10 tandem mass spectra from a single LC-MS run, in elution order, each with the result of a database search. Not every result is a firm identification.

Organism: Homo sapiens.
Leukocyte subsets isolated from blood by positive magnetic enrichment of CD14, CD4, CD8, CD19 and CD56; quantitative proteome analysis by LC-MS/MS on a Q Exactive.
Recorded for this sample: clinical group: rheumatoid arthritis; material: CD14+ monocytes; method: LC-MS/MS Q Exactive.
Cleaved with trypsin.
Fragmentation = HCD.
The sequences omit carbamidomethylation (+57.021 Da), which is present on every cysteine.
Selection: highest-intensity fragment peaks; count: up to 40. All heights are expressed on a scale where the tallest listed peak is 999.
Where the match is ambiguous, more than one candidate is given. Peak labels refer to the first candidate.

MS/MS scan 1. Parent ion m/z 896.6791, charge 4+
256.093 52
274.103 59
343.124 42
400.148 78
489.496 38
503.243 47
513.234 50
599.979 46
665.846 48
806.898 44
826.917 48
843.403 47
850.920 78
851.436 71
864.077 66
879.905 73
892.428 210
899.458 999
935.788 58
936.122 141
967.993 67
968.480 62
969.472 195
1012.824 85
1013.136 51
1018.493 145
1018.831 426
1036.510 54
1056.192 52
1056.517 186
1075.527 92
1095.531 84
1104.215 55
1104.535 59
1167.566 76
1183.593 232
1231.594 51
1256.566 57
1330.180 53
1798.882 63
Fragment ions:
* 1183.59 = y11
* 665.85 = y12^2
* 850.92 = y16^2
* 899.46 = y17^2
* 599.98 = y17^3
* 967.99 = y18^2
* 1036.51 = y19^2
* 1231.59 = y23^2
* 864.08 = y24^3
* 935.79 = y26^3
* 969.47 = y27^3
* 1018.49 = y28^3
* 1056.19 = y29^3
* 1104.22 = y31^3
* 274.10 = b3
* 256.09 = b3-H2O
* 343.12 = b4-H2O
* 400.15 = b5-H2O
* 513.23 = b6-H2O
* 1104.54 = b11-H2O
* 892.43 = prec-NH3^4
* 936.12 = y26^3 isotope
* 1018.83 = y28^3 isotope
* 1056.52 = y29^3 isotope
Peptide: GSESGIFTNTKESSSHHPGIAEFPSRGKSSSYSK 90%

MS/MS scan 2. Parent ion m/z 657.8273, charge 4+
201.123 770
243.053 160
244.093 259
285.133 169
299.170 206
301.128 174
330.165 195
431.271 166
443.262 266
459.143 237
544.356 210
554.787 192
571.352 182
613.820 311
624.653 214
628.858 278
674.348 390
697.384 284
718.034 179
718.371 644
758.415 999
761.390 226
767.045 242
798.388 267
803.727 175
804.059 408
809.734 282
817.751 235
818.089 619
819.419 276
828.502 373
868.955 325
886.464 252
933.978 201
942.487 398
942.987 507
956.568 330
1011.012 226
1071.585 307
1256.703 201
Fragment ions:
* 431.27 = y3
* 544.36 = y4
* 828.50 = y7
* 956.57 = y8
* 1071.59 = y9
* 1256.70 = y11
* 628.86 = y11^2
* 697.38 = y12^2
* 819.42 = y14^2
* 868.96 = y15^2
* 942.49 = y16^2
* 1011.01 = y17^2
* 674.35 = y17^3
* 809.73 = y20^3
* 201.12 = b2
* 330.17 = b3
* 933.98 = y16-NH3^2
* 244.09 = internal-EN
* 285.13 = internal-HF
* 299.17 = internal-QGI
* 301.13 = internal-YH
* 942.99 = y16^2 isotope
Peptide: SLENYHFVDEHGKDQGINIRQK picked at isotope +1 80% or SLEN[+0.9840]YHFVDEHGKDQGINIRQK 10%
Either deamidation, or the instrument picked a heavier isotope.

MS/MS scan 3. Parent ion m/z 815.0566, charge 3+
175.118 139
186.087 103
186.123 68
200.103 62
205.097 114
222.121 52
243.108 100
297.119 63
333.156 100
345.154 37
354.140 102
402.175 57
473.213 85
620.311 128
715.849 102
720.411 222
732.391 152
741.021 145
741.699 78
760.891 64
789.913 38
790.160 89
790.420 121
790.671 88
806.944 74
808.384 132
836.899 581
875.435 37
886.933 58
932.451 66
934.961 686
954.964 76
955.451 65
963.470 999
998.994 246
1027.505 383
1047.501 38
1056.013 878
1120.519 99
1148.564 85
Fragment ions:
* 175.12 = y1
* 620.31 = y6
* 875.44 = y9
* 932.45 = y10
* 1120.52 = y12
* 715.85 = y15^2
* 808.38 = y17^2
* 836.90 = y18^2
* 934.96 = y20^2
* 963.47 = y21^2
* 998.99 = y22^2
* 1027.51 = y23^2
* 1056.01 = y24^2
* 205.10 = b2
* 333.16 = b3
* 954.96 = y21-NH3^2
* 1047.50 = y24-NH3^2
* 186.09 = internal-GQ
* 243.11 = internal-GQG
Peptide: FGQGGAGPVGGQGPRGMGPGTPAGYGR 99%

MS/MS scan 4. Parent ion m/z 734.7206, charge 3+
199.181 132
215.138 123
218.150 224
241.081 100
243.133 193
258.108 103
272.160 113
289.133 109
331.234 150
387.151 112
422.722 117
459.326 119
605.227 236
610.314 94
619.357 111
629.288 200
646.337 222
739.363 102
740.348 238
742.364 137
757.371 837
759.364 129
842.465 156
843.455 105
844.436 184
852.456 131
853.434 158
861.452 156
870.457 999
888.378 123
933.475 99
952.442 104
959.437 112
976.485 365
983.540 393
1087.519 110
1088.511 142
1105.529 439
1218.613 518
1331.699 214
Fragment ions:
* 218.15 = y2
* 331.23 = y3
* 459.33 = y4
* 619.36 = y5
* 861.45 = y7
* 976.49 = y8
* 1105.53 = y9
* 1218.61 = y10
* 1331.70 = y11
* 757.37 = b6
* 870.46 = b7
* 983.54 = b8
* 844.44 = y7-NH3
* 422.72 = y7-NH3^2
* 1087.52 = y9-H2O
* 1088.51 = y9-NH3
* 739.36 = b6-H2O
* 740.35 = b6-NH3
* 853.43 = b7-NH3
* 842.47 = a7
* 215.14 = internal-LE-CO
* 243.13 = internal-LE
* 258.11 = internal-EQ
* 289.13 = internal-CK
* 387.15 = internal-EEQ
Peptide: KLEEEQIILEDQNCKLAK picked at isotope +1 90%

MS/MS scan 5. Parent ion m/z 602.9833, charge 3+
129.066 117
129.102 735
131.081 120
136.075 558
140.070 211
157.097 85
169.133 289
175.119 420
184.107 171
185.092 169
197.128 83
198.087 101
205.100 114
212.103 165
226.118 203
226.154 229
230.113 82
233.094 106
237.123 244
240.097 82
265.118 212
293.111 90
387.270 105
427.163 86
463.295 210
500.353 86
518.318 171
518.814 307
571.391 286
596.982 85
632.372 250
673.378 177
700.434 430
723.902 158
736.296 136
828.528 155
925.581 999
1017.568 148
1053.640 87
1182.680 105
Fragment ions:
* 175.12 = y1
* 387.27 = y3
* 500.35 = y4
* 571.39 = y5
* 700.43 = y6
* 828.53 = y7
* 925.58 = y8
* 463.30 = y8^2
* 1053.64 = y9
* 1182.68 = y10
* 673.38 = y11^2
* 723.90 = y12^2
* 230.11 = b2
* 518.32 = y9-H2O^2
* 518.81 = y9-NH3^2
* 212.10 = b2-H2O
* 736.30 = b6-H2O
* 596.98 = prec-H2O^3
* 205.10 = internal-TM-CO
* 226.12 = internal-QP
* 226.15 = internal-PK
* 233.09 = internal-TM
* 237.12 = internal-TY-CO
* 265.12 = internal-TY
* 293.11 = internal-YE
* 136.08 = immonium Y
Peptide: QTMTYEQPKEAIVIR 99%

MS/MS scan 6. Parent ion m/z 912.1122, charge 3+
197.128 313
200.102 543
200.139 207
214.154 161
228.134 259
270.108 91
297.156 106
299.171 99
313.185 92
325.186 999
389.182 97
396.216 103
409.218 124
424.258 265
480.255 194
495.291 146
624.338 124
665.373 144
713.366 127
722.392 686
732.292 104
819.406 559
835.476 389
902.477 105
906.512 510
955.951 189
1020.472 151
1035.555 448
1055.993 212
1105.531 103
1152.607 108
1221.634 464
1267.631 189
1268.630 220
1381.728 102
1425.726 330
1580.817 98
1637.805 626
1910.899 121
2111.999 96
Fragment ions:
* 409.22 = y3
* 480.26 = y4
* 665.37 = y6
* 722.39 = y7
* 835.48 = y8
* 906.51 = y9
* 1035.56 = y10
* 1221.63 = y11
* 1425.73 = y13
* 713.37 = y13^2
* 1637.81 = y15
* 819.41 = y15^2
* 1910.90 = y18
* 955.95 = y18^2
* 1020.47 = y19^2
* 1055.99 = y20^2
* 1105.53 = y21^2
* 200.10 = b2
* 297.16 = b3
* 197.13 = internal-PV
* 200.14 = internal-KA
* 228.13 = internal-VQ
* 270.11 = internal-PDG
* 299.17 = internal-QVA
* 325.19 = internal-QPV
* 424.26 = internal-PVQV
* 495.29 = internal-PVQVA
* 624.34 = internal-PVQVAE
* 732.29 = internal-PDGFWE
Peptide: AQPVQVAEGSEPDGFWEALGGKAAYR picked at isotope +1 85%

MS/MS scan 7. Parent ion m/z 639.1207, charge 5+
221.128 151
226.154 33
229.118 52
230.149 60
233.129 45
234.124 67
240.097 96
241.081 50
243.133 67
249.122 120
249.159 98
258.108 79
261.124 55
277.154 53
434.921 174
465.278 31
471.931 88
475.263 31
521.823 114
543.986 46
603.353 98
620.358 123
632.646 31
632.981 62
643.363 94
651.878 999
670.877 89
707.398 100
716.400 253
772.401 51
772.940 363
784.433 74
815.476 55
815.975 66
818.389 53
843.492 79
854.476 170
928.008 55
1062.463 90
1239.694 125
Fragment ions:
* 465.28 = y7^2
* 521.82 = y8^2
* 603.35 = y9^2
* 651.88 = y10^2
* 434.92 = y10^3
* 716.40 = y11^2
* 772.94 = y12^2
* 854.48 = y13^2
* 928.01 = y14^2
* 258.11 = b2
* 784.43 = y6-NH3
* 643.36 = y10-NH3^2
* 707.40 = y11-H2O^2
* 240.10 = b2-H2O
* 241.08 = b2-NH3
* 818.39 = b6-H2O
* 229.12 = internal-EV
* 230.15 = internal-TK
* 233.13 = internal-PY-CO
* 243.13 = internal-LE
* 249.16 = internal-YL-CO
* 261.12 = internal-PY
* 277.15 = internal-YL
Peptide: EQWTKYEEENFYLEPYLKEVIRER 90%

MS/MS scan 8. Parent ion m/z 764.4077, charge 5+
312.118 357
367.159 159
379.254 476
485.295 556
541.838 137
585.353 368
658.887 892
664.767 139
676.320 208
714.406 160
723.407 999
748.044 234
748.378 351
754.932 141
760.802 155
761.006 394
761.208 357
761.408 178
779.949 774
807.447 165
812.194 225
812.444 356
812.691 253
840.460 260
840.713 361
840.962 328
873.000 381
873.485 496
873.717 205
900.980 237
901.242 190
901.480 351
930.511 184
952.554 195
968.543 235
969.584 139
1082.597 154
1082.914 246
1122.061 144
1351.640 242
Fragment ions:
* 379.25 = y6^2
* 969.58 = y8
* 485.30 = y8^2
* 541.84 = y9^2
* 585.35 = y10^2
* 658.89 = y11^2
* 723.41 = y12^2
* 779.95 = y13^2
* 873.00 = y15^2
* 930.51 = y16^2
* 1082.60 = y27^3
* 952.55 = y8-NH3
* 714.41 = y12-H2O^2
* 312.12 = b3-NH3
* 1122.06 = b19-NH3^2
* 760.80 = prec-H2O^5
* 761.01 = prec-NH3^5
* 761.21 = prec-NH3^5 isotope
* 761.41 = prec-NH3^5 2nd isotope
Peptide: QAEMLDDLMEKRKEKLDSVIEFSIPDSLLIRR 90%

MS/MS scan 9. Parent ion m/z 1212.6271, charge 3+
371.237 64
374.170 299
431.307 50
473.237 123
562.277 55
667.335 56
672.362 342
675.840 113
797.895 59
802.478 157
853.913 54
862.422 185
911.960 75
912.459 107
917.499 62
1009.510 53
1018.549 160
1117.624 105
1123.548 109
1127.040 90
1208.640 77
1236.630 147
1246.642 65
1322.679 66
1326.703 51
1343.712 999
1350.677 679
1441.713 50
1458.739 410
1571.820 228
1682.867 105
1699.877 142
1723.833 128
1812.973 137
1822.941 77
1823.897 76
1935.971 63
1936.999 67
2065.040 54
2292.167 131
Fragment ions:
* 431.31 = y3
* 802.48 = y6
* 917.50 = y7
* 1018.55 = y8
* 1117.62 = y9
* 1246.64 = y10
* 1343.71 = y11
* 672.36 = y11^2
* 1458.74 = y12
* 1571.82 = y13
* 1699.88 = y14
* 1812.97 = y15
* 371.24 = b3
* 1009.51 = b9
* 1123.55 = b10
* 562.28 = b10^2
* 1236.63 = b11
* 1350.68 = b12
* 675.84 = b12^2
* 797.90 = b14^2
* 1723.83 = b15
* 862.42 = b15^2
* 911.96 = b16^2
* 1935.97 = b17
* 2292.17 = b20
* 1326.70 = y11-NH3
* 1441.71 = y12-NH3
* 1682.87 = y14-NH3
* 667.34 = b12-NH3^2
* 853.91 = b15-NH3^2
* 1208.64 = a11
* 1322.68 = a12
* 374.17 = internal-PFE
* 473.24 = internal-PFEV
* 912.46 = b16^2 isotope
Peptide: LTRPGSSYFNLNPFEVLQIDPEVTDEEIKKR picked at isotope +1 90%

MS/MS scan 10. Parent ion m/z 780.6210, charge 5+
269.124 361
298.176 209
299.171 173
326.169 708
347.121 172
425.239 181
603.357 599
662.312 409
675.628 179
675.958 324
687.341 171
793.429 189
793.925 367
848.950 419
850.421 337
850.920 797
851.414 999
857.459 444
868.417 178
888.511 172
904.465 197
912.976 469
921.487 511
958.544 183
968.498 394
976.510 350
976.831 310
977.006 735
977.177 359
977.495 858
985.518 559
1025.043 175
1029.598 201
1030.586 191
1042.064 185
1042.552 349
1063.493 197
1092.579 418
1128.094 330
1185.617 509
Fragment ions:
* 1029.60 = y9
* 793.43 = y14^2
* 857.46 = y15^2
* 921.49 = y16^2
* 985.52 = y17^2
* 1042.06 = y18^2
* 1092.58 = y19^2
* 1128.09 = y20^2
* 848.95 = y15-NH3^2
* 912.98 = y16-NH3^2
* 976.51 = y17-H2O^2
* 977.01 = y17-NH3^2
* 299.17 = internal-AQV
* 793.93 = y14^2 isotope
Peptide: LTAQVASLTSELTTLNATIQQQDQELAGLKQQAKEK picked at isotope +1 65% or LTAQVASLTSELTTLN[+0.9840]ATIQQQDQELAGLKQQAKEK 20%
Either deamidation, or the instrument picked a heavier isotope.